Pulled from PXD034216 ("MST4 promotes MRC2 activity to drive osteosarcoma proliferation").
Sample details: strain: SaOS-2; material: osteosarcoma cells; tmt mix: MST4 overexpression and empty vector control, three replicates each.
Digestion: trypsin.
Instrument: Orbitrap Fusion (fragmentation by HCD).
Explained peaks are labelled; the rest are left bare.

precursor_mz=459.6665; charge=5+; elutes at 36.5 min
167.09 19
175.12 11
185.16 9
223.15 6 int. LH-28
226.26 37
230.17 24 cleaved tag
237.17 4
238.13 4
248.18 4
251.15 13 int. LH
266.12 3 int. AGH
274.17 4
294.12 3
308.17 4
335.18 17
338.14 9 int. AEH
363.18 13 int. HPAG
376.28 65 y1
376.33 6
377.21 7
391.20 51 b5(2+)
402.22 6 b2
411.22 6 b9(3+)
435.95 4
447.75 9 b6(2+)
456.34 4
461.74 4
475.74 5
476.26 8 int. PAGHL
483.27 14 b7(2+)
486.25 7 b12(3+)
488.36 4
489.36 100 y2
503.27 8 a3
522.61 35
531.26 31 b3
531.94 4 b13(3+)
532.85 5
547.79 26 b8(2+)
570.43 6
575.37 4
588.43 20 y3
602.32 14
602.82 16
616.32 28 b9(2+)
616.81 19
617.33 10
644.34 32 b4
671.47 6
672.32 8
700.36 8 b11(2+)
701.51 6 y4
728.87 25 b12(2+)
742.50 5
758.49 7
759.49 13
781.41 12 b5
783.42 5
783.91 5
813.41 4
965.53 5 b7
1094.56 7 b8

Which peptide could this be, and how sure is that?
(tmt)-DGELHIAEHPAGHLVLK(tmt), 0.99